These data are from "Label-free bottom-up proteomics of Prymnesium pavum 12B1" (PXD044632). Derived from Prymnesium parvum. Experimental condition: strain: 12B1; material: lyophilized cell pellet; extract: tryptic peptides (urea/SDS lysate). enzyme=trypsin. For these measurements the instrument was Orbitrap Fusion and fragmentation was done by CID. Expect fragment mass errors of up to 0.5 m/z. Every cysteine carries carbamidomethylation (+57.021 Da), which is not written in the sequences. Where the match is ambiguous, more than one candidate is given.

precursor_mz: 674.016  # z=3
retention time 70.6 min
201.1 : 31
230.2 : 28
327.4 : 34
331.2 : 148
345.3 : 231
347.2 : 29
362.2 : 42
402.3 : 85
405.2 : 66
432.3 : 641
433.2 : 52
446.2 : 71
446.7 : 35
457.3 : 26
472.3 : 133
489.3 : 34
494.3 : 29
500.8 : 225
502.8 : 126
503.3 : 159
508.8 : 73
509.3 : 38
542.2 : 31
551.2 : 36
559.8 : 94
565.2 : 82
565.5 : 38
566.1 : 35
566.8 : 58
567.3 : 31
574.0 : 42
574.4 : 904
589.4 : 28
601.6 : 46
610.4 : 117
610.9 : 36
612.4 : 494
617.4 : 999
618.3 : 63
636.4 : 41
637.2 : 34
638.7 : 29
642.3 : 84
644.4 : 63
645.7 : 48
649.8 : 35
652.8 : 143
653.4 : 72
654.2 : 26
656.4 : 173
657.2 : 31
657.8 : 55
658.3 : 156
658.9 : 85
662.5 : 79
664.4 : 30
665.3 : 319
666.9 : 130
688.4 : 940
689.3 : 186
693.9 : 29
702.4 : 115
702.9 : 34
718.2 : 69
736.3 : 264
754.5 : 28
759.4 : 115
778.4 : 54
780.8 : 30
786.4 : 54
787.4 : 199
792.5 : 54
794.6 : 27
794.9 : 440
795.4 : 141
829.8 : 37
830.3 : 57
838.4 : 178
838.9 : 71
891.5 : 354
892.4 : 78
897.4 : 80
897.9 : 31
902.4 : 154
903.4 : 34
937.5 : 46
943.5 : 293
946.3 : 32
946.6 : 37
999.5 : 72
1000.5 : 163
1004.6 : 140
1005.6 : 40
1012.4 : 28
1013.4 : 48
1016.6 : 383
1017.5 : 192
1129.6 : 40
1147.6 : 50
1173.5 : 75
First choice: LIANHENVLNDVANASPTK
How sure: firm
Calculated monoisotopic mass: 2019.0385 Da
Matched intensity: 54%
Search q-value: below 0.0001
Species: Prymnesium parvum
Precursor neutral mass: 2019.026 Da
Residues the ladder does not order: A3-H5, E6-N7, P17-T18
Marked peaks:
345.3 y3 +PTK
432.3 y4 +S
503.3 y5 +A
688.4 y7 +AN
787.4 y8 +V
902.4 y9 +D
1016.6 y10 +N
508.8 y10 2+
1129.6 y11 +L
565.2 y11 2+
736.3 y14 2+ +ENV
897.4 y17 2+ +ANH
792.5 b7
891.5 b8 +V
1004.6 b9 +L
502.8 b9 2+
559.8 b10 2+ +N
666.9 b12 2+ +DV
702.4 b13 2+ +A
759.4 b14 2+ +N
794.9 b15 2+ +A
838.4 b16 2+ +S
937.5 b18 2+ +PT
230.2 y2-H2O
617.4 b11 2+ or y6
658.3 b12-NH3 2+ or b12-H2O 2+
433.2 y4 isotope
689.3 y7 isotope
892.4 b8 isotope
903.4 y9 isotope
1005.6 b9 isotope
1017.5 y10 isotope